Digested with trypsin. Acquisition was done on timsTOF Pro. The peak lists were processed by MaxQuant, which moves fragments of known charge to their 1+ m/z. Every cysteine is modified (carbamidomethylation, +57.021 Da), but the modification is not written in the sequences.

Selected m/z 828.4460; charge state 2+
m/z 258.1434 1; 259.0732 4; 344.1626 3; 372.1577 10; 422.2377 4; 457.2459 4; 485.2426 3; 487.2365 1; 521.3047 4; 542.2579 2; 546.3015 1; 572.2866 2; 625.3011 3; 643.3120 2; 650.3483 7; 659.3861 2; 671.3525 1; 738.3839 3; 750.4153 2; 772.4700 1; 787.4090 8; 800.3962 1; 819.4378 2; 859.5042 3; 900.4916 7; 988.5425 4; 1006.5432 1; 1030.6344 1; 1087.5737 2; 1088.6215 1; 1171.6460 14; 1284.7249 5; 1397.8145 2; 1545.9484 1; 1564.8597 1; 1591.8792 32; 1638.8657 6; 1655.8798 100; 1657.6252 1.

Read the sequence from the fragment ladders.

Precursor neutral mass is 1654.877 Da (m/z 828.4460, charge state 2+).

y ions read from the C-terminal end; the starting point is water plus a proton (19.018):
y? 422.2377: +403.2199 = a stretch that the mass alone does not identify
y? 521.3047: +99.0670 = V
y? 650.3483: +129.0436 = E
y? 787.4090: +137.0607 = H
y? 900.4916: +113.0826 = L/I
y? 1171.6460: +271.1544 = a stretch that the mass alone does not identify
y? 1284.7249: +113.0789 = L/I
y? 1397.8145: +113.0896 = L/I
From the last y ion up to MH+: 258.07 = perhaps E + E

b ladder, read from the N-terminal end, beginning with a proton (1.007):
b2 259.0732: +258.0659 = perhaps E + E
b3 372.1577: +113.0845 = L/I
b4 485.2426: +113.0849 = L/I
b5 542.2579: +57.0153 = G
b6 643.3120: +101.0541 = T
b? 1006.5432: +363.2312 = a stretch that the mass alone does not identify

The complement of y 900.4916 lies 113.09 from b 643.3120: L/I

From these steps alone: <258.0659>LLGTLLHEV<403.2199>. L = Leu or Ile.

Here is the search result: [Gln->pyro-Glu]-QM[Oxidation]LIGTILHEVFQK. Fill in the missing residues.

258.0659 = [Gln->pyro-Glu]-QM[Oxidation] (calculated 258.067)
403.2199 = FQK (calculated 403.222)
Whole peptide: calculated 1654.875 Da, measured 1654.877.

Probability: 99%
Fragment assignments:
y2-NH3: 258.14
b2: 259.07
a3: 344.16
b3: 372.16
y3: 422.24
a4: 457.25
b4: 485.24
y4: 521.30
b5: 542.26
b6-H2O: 625.30
b6: 643.31
y5: 650.35
b7-H2O: 738.38
y6: 787.41
prec-H2O²⁺: 819.44
y7: 900.49
b9: 1006.54
y10: 1171.65
y11: 1284.72
y12: 1397.81
prec: 1655.88